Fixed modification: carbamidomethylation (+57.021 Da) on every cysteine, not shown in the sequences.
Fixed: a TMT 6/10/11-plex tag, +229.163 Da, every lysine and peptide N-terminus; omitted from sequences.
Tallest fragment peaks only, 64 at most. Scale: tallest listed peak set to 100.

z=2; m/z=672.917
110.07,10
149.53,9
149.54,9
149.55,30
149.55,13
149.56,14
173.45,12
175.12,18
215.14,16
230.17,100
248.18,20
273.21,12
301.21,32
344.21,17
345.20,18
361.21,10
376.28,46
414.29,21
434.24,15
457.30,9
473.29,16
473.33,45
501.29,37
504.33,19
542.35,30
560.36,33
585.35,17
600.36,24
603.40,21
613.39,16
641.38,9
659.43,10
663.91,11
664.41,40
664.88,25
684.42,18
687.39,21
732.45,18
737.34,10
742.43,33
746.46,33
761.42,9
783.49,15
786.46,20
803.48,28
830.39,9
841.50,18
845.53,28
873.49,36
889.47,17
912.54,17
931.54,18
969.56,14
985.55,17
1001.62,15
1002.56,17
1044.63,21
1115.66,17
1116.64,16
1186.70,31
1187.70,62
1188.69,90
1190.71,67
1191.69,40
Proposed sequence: ALQAEVQK [99%]
Mods: only the fixed ones; Chemical formula: C54[13C]8H107N13[15N]2O17; Intensity explained: 34%; Bonds covered: 7 of 7; Protein's organism: Homo sapiens
What each peak is:
| m/z | ion |
|---|---|
| 376.28 | y(1) |
| 504.33 | y(2) |
| 603.40 | y(3) |
| 732.45 | y(4) |
| 803.48 | y(5) |
| 931.54 | y(6) |
| 1044.63 | y(7) |
| 301.21 | b(1) |
| 414.29 | b(2) |
| 542.35 | b(3) |
| 613.39 | b(4) |
| 742.43 | b(5) |
| 841.50 | b(6) |
| 969.56 | b(7) |
| 786.46 | y(5)-NH3 |
| 273.21 | a(1) |
| 663.91 | precursor-H2O++ |
| 664.41 | precursor-NH3++ |
| 230.17 | tag ion |

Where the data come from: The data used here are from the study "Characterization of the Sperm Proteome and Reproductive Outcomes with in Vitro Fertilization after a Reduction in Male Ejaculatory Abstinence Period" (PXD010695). The sample material stems from Homo sapiens. The proteins were cleaved with trypsin. The fragmentation method was HCD, and the measurements were made on Orbitrap Fusion.